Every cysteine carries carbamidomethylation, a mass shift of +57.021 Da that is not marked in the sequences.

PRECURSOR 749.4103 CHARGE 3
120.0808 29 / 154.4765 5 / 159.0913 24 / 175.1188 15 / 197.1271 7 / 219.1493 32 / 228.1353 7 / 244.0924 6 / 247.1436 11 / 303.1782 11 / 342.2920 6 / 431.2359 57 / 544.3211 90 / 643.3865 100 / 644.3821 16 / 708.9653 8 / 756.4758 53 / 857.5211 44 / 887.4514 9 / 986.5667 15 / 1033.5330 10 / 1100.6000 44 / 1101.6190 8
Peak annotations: 120.0808 is imm F, 159.0913 is imm W, 175.1188 is y1, 219.1493 is a2, 228.1353 is internal IN, 244.0924 is internal NE, 247.1436 is b2, 303.1782 is y2, 431.2359 is y3, 544.3211 is y4, 643.3865 is y5, 756.4758 is y6, 857.5211 is y7, 986.5667 is y8, 1033.5330 is b9, 1100.6000 is y9
Potential peptides:
1. FVWTSGLLEINETLVIQQR | 0.99
Modified residues: none; Formula: C103H164N26O30; Calculated monoisotopic mass: 2245.2107 Da; Matched intensity: 90%; Cleavages seen: 11 of 18; Protein match: Vacuolar protein-sorting-associated protein 36 (VPS36, Q86VN1); Location: 4-22; Precursor neutral mass: 2245.209 Da; Order not shown by the fragments: F1-V2, W3-E9

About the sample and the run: Material from Homo sapiens was analysed. The peptides come from proteins digested with trypsin. Fragmentation: HCD.